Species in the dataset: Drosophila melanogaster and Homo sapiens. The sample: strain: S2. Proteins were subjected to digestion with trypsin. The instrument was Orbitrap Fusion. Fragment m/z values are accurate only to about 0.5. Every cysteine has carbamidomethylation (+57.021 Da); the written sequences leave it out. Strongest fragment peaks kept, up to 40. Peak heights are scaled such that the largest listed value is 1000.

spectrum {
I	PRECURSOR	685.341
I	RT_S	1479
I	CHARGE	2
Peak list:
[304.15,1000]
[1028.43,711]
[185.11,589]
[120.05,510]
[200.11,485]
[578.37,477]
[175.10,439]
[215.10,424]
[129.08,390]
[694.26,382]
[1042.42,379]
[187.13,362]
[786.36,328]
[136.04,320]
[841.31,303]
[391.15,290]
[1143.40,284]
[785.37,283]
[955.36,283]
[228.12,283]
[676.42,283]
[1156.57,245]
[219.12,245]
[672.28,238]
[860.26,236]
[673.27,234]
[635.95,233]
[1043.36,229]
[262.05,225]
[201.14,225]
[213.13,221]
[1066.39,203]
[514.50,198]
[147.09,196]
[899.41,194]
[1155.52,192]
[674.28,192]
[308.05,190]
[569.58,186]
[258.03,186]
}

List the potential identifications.
#1 VDLSNFFKDER | high, 99%

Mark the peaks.
120.05 = imm. F | 175.10 = y1 | 187.13 = a2 | 215.10 = b2 | 304.15 = y2 | 578.37 = y9^2 | 635.95 = y10^2 | 694.26 = y5 | 841.31 = y6 | 955.36 = y7 | 1042.42 = y8 | 1043.36 = y8 M+1 | 1066.39 = b9 | 1155.52 = y9

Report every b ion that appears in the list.
b2 and b9.

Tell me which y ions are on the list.
y1, y2, y5, y6, y7, y8, y9 and y10.